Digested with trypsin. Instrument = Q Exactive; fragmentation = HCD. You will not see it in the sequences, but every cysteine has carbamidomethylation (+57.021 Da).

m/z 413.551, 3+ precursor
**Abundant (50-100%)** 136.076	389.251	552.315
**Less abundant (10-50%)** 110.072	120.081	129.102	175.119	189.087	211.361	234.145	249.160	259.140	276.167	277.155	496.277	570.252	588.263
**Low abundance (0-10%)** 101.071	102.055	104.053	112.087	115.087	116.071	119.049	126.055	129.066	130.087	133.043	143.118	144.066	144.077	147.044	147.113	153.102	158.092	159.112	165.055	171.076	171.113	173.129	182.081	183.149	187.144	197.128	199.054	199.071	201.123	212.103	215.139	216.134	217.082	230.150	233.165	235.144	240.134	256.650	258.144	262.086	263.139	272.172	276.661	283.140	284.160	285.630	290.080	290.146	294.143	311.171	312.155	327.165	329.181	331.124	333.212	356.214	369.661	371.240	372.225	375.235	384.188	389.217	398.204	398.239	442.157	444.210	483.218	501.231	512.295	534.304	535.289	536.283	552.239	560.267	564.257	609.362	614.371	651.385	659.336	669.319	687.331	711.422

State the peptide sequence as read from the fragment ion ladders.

The precursor sits at m/z 413.551 with charge 3+, so the neutral mass is 1237.631 Da.

y series, read from the C-terminus, starting from water plus a proton (19.018):
y1 175.119: +156.101 = R
y2 276.167: +101.048 = T
y3 389.251: +113.084 = L/I
y4 552.315: +163.064 = Y
y5 651.385: +99.070 = V
Interval from the last y ion to the full peptide (MH+): 587.25 = residues left unassigned

b ladder, starting at 1.007 for a proton, read from the N-terminus:
b2 258.144: +257.137 = maybe E + K, or R + T; order not shown
b3 329.181: +71.037 = A
b4 444.210: +115.029 = D
b5 501.231: +57.021 = G
b6 588.263: +87.032 = S
b7 687.331: +99.068 = V

Sequence with mass gaps: [gap 257.137]ADGSVYLTR. Read L as L or I.

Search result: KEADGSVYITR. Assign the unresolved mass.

KE weighs 257.138, for the gap of 257.137.
Its calculated mass is 1237.630 Da, and the precursor gives 1237.631.

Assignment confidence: 0.99
Fragment ions: 136.076 (immonium Y), 552.315 (y4), 389.251 (y3), 175.119 (y1), 276.167 (y2), 588.263 (b6), 249.160 (int(YI-CO)), 570.252 (b6-H2O), 259.140 (y2-NH3), 277.155 (int(YI)), 158.092 (y1-NH3), 687.331 (b7), 444.210 (b4), 235.144 (int(VY-CO)), 669.319 (b7-H2O), 240.134 (b2-H2O), 651.385 (y5), 659.336 (a7), 258.144 (b2), 276.661 (y4++), 187.144 (int(IT-CO)), 501.231 (b5), 215.139 (int(IT)), 329.181 (b3), 197.128 (int(IT-H2O)), 534.304 (y4-H2O), 331.124 (int(ADGS)), 535.289 (y4-NH3), 102.055 (immonium E), 372.225 (y3-NH3), 560.267 (a6), 389.217 (y7-H2O++), 371.240 (y3-H2O), 230.150 (a2), 112.087 (immonium R-NH3), 311.171 (b3-H2O), 285.630 (b6-H2O++), 483.218 (b5-H2O), 263.139 (int(VY)), 312.155 (b3-NH3)